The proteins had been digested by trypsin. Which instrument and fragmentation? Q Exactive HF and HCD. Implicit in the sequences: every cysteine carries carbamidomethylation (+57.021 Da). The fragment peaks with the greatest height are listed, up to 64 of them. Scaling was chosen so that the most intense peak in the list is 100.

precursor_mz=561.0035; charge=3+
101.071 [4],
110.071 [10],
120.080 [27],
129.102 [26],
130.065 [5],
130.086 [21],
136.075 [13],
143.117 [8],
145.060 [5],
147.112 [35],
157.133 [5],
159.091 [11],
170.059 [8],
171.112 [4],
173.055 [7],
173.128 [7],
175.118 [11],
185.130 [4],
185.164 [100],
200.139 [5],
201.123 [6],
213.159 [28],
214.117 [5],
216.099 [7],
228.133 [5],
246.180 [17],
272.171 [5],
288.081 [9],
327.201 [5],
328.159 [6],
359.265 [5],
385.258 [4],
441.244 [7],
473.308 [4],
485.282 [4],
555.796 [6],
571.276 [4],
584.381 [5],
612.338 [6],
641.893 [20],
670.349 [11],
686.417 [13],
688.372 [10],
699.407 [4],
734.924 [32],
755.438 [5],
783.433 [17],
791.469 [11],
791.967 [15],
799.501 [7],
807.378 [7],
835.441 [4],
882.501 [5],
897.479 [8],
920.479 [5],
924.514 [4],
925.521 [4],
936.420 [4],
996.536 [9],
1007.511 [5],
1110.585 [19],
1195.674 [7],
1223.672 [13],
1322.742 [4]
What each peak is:
- y1, 147.112
- y2, 246.180
- y3, 359.265
- y4, 473.308
- y7, 686.417
- y8, 799.501
- y11 2+, 584.381
- y12 2+, 641.893
- y13 2+, 699.407
- y14 2+, 734.924
- y15 2+, 791.469
- b2, 213.159
- b6, 670.349
- b7, 783.433
- b8, 882.501
- b13, 1322.742
- y1-H2O, 129.102
- y1-NH3, 130.086
- a2, 185.164
- a7, 755.438
- internal-IG-CO, 143.117
- internal-LA-CO, 157.133
- internal-IG, 171.112
- internal-LA, 185.130
- internal-NL-CO, 200.139
- internal-VN, 214.117
- internal-NL, 228.133
- internal-VNL, 327.201
- internal-GGVN, 328.159
- y15 2+ isotope, 791.967
Assignment: VLADDRLVIGGVNLVK
Match confidence: 0.99
Lower-ranked matches: none
Molecular formula: C75H133N21O22
Calculated mass: 1679.9934 Da
Bonds covered: 13 of 15
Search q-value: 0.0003
Observed mass: 1679.989 Da
Order taken from the database: G10-V12